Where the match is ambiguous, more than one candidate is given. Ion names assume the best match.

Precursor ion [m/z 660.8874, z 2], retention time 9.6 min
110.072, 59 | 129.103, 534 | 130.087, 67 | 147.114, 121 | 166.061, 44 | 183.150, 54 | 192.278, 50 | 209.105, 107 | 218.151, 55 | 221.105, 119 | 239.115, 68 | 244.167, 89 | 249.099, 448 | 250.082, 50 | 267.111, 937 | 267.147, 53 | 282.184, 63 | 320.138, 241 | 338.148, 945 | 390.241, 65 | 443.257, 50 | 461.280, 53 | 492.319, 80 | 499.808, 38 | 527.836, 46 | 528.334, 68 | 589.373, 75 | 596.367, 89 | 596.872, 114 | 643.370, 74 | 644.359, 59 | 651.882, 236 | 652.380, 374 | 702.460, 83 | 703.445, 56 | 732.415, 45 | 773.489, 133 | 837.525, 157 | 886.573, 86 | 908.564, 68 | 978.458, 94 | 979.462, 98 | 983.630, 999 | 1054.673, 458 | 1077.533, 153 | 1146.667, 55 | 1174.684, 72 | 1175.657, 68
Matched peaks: H immonium 110.07, y1-H2O 129.10, y1-NH3 130.09, y1 147.11, internal HA 209.11, a2 239.12, b2-H2O 249.10, b2 267.11, internal APL 282.18, b3-H2O 320.14, b3 338.15, y4 390.24, y5-H2O 443.26, y5 461.28, y10(2+) 492.32, y11(2+) 527.84, y6 589.37, y12(2+) 596.37, y12(2+) 13C 596.87, p-H2O(2+) 651.88, p-NH3(2+) 652.38, y7 702.46, b7 732.42, y8 773.49, y9 886.57, y10 983.63, y11 1054.67, y12-NH3 1174.68
Possible peptides:
1. EHAPLAIKASGVK, probability 99%
Modifications: none
Formula: C59H101N17O17
Calculated mass: 1319.7561 Da
Mass error: +3.1 ppm
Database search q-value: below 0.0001
Taxon: Acididesulfobacillus acetoxydans

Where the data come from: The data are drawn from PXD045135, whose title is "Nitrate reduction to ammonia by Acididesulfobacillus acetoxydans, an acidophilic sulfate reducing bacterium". The material is from Acididesulfobacillus acetoxydans. Conditions of this sample: strain: DSM 29876; material: cells; medium: anoxic basal medium with glycerol and yeast extract; time: mid-exponential phase; treatment: sulfate as electron acceptor (20 mM sulfate). Protease: trypsin. Mass spectrometer: Orbitrap Exploris 480. Fragmentation method: HCD.